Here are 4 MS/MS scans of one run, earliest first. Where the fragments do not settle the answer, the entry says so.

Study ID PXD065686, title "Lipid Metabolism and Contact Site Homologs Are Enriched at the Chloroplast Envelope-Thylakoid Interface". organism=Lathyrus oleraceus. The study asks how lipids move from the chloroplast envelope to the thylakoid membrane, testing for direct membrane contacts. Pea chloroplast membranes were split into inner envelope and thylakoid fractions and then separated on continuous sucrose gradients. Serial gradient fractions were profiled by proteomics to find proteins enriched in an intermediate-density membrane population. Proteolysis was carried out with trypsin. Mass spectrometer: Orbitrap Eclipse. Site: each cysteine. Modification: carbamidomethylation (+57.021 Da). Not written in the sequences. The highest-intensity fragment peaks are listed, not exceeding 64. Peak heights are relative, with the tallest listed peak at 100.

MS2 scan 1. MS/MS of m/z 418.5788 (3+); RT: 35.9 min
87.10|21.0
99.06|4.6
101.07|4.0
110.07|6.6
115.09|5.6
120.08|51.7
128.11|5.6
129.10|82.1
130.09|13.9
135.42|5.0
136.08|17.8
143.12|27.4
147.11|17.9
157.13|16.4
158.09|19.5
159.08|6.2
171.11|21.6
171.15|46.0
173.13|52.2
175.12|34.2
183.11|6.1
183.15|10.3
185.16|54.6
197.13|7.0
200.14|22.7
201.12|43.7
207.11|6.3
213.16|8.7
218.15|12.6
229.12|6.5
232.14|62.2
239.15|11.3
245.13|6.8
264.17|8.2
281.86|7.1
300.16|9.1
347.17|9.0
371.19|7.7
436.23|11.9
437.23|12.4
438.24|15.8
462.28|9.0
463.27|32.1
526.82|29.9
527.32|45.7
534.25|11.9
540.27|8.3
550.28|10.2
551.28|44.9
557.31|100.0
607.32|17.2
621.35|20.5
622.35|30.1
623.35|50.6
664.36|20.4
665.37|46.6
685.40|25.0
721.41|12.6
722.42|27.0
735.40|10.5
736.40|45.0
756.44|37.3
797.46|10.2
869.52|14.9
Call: no reliable match
Measured neutral mass: 1252.715 Da

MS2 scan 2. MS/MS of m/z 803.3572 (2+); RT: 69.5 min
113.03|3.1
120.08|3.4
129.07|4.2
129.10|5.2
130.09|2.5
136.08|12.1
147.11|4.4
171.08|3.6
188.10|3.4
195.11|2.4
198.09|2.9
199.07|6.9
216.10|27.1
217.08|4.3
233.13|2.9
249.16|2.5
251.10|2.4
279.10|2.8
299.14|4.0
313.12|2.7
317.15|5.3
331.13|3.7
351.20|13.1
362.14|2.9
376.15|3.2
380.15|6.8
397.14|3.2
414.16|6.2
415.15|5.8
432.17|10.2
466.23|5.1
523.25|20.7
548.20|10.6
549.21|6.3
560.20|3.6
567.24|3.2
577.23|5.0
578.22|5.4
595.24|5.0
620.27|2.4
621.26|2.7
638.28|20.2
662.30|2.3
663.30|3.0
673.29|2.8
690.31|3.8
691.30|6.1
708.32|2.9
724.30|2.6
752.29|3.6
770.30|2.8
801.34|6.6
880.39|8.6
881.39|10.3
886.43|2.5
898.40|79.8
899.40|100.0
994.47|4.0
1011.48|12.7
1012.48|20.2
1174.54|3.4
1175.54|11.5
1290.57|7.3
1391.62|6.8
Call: no reliable match
Measured neutral mass: 1604.700 Da

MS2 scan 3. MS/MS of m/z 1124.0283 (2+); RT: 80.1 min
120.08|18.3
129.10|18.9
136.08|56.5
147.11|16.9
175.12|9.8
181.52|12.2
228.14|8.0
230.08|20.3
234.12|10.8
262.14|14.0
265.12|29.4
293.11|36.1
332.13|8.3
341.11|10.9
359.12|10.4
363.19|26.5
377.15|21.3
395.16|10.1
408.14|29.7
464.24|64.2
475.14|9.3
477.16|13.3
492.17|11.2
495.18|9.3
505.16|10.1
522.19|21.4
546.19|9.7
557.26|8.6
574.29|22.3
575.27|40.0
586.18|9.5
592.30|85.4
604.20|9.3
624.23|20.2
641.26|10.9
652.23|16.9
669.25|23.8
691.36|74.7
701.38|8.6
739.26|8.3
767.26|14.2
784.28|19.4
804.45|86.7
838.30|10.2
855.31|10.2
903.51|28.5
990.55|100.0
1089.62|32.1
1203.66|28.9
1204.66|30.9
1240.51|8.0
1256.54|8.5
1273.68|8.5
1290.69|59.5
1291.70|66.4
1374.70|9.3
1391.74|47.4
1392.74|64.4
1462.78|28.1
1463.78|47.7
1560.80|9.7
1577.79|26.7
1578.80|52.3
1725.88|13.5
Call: no reliable match
Measured neutral mass: 2246.042 Da

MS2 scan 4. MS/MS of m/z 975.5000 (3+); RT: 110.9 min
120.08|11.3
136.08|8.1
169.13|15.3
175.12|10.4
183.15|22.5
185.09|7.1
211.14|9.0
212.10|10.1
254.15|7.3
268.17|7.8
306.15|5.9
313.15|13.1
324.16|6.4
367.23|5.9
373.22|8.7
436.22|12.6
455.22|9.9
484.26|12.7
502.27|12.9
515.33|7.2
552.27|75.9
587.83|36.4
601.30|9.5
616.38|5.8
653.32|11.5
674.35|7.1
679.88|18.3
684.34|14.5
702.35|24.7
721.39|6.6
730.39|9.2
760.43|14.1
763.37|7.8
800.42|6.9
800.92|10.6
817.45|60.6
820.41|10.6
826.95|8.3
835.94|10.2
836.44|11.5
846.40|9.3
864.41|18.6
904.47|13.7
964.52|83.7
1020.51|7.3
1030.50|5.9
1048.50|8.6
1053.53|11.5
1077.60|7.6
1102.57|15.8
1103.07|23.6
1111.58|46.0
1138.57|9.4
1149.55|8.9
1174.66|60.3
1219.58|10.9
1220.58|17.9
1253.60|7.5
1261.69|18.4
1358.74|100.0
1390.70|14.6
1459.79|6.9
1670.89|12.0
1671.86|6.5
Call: no reliable match
Measured neutral mass: 2923.478 Da
Some peaks fit a peptide that may have been co-isolated: EAPVGFTPPELDPNTPSPIFGGSTGGLLR [z=3] - y(1) 175.12, y(5) 515.33, b(6) 601.30, y(6) 616.38, b(7) 702.35, y(8) 760.43, y(9) 817.45, y(10) 964.52, y(11) 1077.60, b(11) 1138.57, y(12) 1174.66, b(12) 1253.60, y(13) 1261.69, y(14) 1358.74, y(15) 1459.79, y(17) 1670.89